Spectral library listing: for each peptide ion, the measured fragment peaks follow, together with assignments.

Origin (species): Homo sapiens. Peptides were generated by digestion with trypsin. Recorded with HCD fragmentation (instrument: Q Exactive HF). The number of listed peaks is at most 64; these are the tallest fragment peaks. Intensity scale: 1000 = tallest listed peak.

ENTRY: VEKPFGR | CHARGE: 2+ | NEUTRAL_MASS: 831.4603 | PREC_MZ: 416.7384
m/e | int | assignment
--- | --- | ---
120.081 | 242 | F immonium
129.102 | 748 | 
130.086 | 43 | 
136.076 | 18 | 
147.113 | 74 | 
155.118 | 16 | 
158.093 | 22 | y1-NH3
172.108 | 14 | 
175.119 | 115 | y1
183.113 | 26 | 
185.165 | 106 | 
187.108 | 25 | 
200.103 | 40 | 
201.124 | 237 | a2
213.160 | 22 | 
217.134 | 31 | int. PF-CO
222.124 | 28 | 
229.118 | 77 | b2
232.141 | 26 | y2
233.164 | 15 | 
233.643 | 32 | 
238.635 | 55 | y4(2+)
240.134 | 234 | int. EK-H2O
245.129 | 31 | int. PF
258.145 | 20 | int. EK
260.197 | 25 | 
272.172 | 20 | 
274.188 | 13 | 
294.168 | 49 | y5-NH3(2+)
302.151 | 17 | int. PFG
302.682 | 119 | y5(2+)
310.176 | 27 | 
313.187 | 33 | 
319.178 | 18 | 
339.166 | 13 | 
343.210 | 15 | 
344.976 | 20 | 
346.974 | 106 | 
358.198 | 36 | y6-H2O(2+)
359.264 | 15 | 
362.181 | 19 | y3-NH3
367.203 | 17 | y6(2+)
369.225 | 60 | 
379.209 | 58 | y3
423.260 | 25 | 
458.251 | 34 | y4-H2O
459.233 | 42 | y4-NH3
466.278 | 88 | 
470.296 | 15 | 
476.262 | 1000 | y4
487.324 | 17 | 
511.255 | 14 | 
539.258 | 14 | 
586.347 | 14 | 
587.331 | 14 | y5-NH3
600.408 | 15 | 
604.357 | 263 | y5
619.321 | 21 | 
622.356 | 90 | 
637.331 | 22 | 
697.424 | 16 | 
715.387 | 13 | y6-H2O
721.424 | 24 | 
733.399 | 91 | y6
$$$$
ID confidence: very strong

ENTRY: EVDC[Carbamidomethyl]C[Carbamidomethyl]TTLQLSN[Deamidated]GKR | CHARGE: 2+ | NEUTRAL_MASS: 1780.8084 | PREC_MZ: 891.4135
m/e | int | assignment
--- | --- | ---
129.102 | 185 | 
130.086 | 68 | 
133.043 | 137 | C(cam) immonium
133.061 | 57 | 
147.113 | 82 | 
160.043 | 84 | 
166.061 | 65 | 
175.119 | 486 | y1
176.020 | 67 | 
178.053 | 1000 | 
183.113 | 94 | 
201.123 | 269 | a2
205.905 | 149 | 
210.025 | 349 | 
211.107 | 86 | b2-H2O
218.149 | 49 | 
229.118 | 70 | b2
237.135 | 172 | 
239.095 | 54 | 
239.114 | 79 | 
260.041 | 77 | 
276.065 | 104 | int. DC[Carbamidomethyl]
290.146 | 115 | 
304.013 | 137 | 
326.134 | 172 | b3-H2O
338.182 | 51 | 
343.161 | 97 | 
345.086 | 65 | 
359.028 | 82 | 
360.212 | 56 | 
360.235 | 680 | y3
469.017 | 80 | 
469.057 | 74 | 
475.262 | 365 | y4
486.165 | 100 | b4-H2O
562.294 | 443 | y5
675.379 | 381 | y6
680.071 | 70 | 
719.838 | 139 | y12(2+)
733.265 | 52 | 
777.358 | 160 | y13(2+)
785.425 | 91 | y7-H2O
786.413 | 116 | y7-NH3
803.435 | 413 | y7
812.268 | 54 | 
830.276 | 92 | 
841.868 | 46 | 
856.522 | 84 | 
867.830 | 59 | 
868.330 | 71 | 
874.484 | 49 | 
881.930 | 50 | 
882.406 | 123 | precursor-H2O(2+)
904.401 | 54 | 
916.520 | 272 | y8
927.357 | 48 | 
943.367 | 87 | 
971.420 | 82 | 
976.882 | 80 | 
985.896 | 203 | 
1017.566 | 325 | y9
1118.617 | 293 | y10
1278.643 | 179 | y11
1553.701 | 151 | y13
$$$$
ID confidence: very strong